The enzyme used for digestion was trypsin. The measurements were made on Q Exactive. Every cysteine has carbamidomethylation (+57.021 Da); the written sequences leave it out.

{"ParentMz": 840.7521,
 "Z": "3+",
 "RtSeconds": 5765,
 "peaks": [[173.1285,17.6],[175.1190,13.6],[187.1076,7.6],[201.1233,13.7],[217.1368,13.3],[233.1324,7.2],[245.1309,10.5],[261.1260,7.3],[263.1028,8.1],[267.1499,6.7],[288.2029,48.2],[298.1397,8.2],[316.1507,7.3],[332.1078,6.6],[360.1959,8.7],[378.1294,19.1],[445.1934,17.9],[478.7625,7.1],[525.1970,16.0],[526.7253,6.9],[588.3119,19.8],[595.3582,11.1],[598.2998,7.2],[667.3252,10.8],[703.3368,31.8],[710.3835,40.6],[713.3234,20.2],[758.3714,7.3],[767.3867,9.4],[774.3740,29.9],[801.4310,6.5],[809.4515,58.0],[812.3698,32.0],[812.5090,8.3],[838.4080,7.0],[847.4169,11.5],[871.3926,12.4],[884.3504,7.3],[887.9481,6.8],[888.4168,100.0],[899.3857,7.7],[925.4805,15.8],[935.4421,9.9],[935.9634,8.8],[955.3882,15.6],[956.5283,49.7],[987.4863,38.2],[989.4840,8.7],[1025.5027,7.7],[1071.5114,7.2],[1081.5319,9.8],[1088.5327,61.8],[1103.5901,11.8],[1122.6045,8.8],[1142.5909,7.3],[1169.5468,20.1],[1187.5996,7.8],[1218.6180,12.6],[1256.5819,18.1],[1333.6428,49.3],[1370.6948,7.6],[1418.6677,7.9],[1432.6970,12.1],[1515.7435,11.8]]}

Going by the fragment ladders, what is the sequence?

Converting the precursor at m/z 840.7521 (3+) to neutral mass gives 2519.234 Da.

Reading the y ions from the C-terminus, with water plus a proton (19.018) as the start:
y1 175.1190: +156.1012 = R
y2 288.2029: +113.0839 = L/I
y(n) 588.3119: +300.1090 = tentatively H + Y, or N + W, order unknown
y(n) 703.3368: +115.0249 = D
y(n) 774.3740: +71.0372 = A
y(n) 888.4168: +114.0428 = N
y(n) 987.4863: +99.0695 = V
y(n) 1088.5327: +101.0464 = T
y(n) 1187.5996: +99.0669 = V
MH+ exceeds the last y ion by 1332.64, corresponding to an unassigned stretch

b series from the N-terminal end, starting value H+ (1.007):
b(n) 595.3582: +594.3509 = an unassigned stretch
b(n) 710.3835: +115.0253 = D
b(n) 809.4515: +99.0680 = V
b(n) 956.5283: +147.0768 = F
b(n) 1103.5901: +147.0618 = F
b(n) 1218.6180: +115.0279 = D
b(n) 1333.6428: +115.0248 = D

Reading, N- to C-terminus: [gap 594.3509]DVFFDDVTVNAD[gap 300.1090]LR (unresolved stretches are given as masses). L is written for L/I.

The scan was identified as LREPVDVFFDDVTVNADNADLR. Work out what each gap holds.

594.3509: LREPV, 594.349 by calculation
300.1090: NAD, 300.107 by calculation
Its calculated mass is 2519.229 Da, and the precursor gives 2519.234.

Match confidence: confident
Annotation: 173.1285 -> int(VT-CO), 175.1190 -> y1, 201.1233 -> int(VT), 263.1028 -> int(FD), 288.2029 -> y2, 298.1397 -> int(DVT-H2O), 316.1507 -> int(DVT), 378.1294 -> int(FDD), 478.7625 -> b8++, 525.1970 -> int(FFDD), 588.3119 -> y5, 595.3582 -> b5, 667.3252 -> b11++, 703.3368 -> y6, 710.3835 -> b6, 758.3714 -> b13-H2O++, 767.3867 -> b13++, 774.3740 -> y7, 809.4515 -> b7, 871.3926 -> y8-NH3, 888.4168 -> y8, 956.5283 -> b8, 987.4863 -> y9, 1071.5114 -> y10-NH3, 1088.5327 -> y10, 1103.5901 -> b9, 1187.5996 -> y11, 1218.6180 -> b10, 1333.6428 -> b11, 1515.7435 -> b13-H2O